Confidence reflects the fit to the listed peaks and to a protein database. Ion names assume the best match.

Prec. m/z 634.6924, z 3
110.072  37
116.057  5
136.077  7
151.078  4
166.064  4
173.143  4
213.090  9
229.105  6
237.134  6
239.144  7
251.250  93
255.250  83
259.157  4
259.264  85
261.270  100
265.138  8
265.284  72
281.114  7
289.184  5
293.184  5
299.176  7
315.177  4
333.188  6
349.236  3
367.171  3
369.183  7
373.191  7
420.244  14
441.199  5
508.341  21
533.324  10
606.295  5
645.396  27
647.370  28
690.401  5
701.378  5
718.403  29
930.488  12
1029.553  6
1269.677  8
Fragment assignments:
- y2 +GK[+304.2071], 508.341
- y3 +H, 645.396
- b1 +[+304.2071]-D, 420.244
- b2 +I, 533.324
- b3 +N, 647.370
- b4 +A, 718.403
- b6 +PD, 930.488
- b7 +V, 1029.553
- b4-NH3, 701.378
- PDVE internal, 441.199
- H immonium, 110.072
Candidate: [+304.2071]-DINAPDVEVHGK[+304.2071]
Probability correct: 99%
Modified residues: a TMTpro tag on the N-terminus and a TMTpro tag on K12; Elemental formula: C71[13C]14H138N18[15N]4O26; Theoretical neutral mass: 1901.0504 Da; Error: +2.6 ppm; Matched intensity: 25%; Bonds covered: 8 of 11; Specificity: one end was not made by the enzyme; Residues whose order the peaks leave open: P5-D6, E8-V9, G11-K12

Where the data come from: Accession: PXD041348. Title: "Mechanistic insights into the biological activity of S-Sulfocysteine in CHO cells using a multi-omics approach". Species of origin: Cricetulus griseus. Experimental condition: run type: fraction series; strain: CHO-K1 GS; material: cells; extract: tryptic peptides, high pH reversed-phase fraction; fraction: fraction 2. Protease for the digest: trypsin. Instrument used: timsTOF Pro.